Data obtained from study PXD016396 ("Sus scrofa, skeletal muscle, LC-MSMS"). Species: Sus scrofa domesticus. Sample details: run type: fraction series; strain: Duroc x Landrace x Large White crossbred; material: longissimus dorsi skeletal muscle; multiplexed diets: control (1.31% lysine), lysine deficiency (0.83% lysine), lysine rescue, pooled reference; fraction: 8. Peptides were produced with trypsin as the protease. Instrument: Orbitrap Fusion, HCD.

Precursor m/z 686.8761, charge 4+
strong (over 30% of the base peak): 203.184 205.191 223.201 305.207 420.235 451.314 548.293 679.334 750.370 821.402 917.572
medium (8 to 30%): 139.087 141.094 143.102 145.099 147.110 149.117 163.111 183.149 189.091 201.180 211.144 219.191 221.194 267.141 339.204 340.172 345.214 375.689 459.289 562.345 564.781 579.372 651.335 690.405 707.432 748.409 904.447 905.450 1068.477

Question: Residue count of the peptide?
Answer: 16 residues in total.

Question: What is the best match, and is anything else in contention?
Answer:
1) [iTRAQ8plex]-DQMAATEQDK[iTRAQ8plex]TPLQQK[iTRAQ8plex], 0.99

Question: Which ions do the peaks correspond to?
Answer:
m/z 183.149: PL-CO internal
m/z 211.144: PL internal
m/z 420.235: b1
m/z 451.314: y1
m/z 459.289: y5^2+
m/z 548.293: b2
m/z 562.345: y2-NH3
m/z 579.372: y2
m/z 651.335: a3
m/z 679.334: b3
m/z 690.405: y3-NH3
m/z 707.432: y3
m/z 750.370: b4
m/z 821.402: b5
m/z 904.447: b6-H2O
m/z 905.450: b11-H2O^2+
m/z 917.572: y5

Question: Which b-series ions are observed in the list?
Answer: b1, b2, b3, b4 and b5.

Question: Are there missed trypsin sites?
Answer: Missed sites: 1, after K10.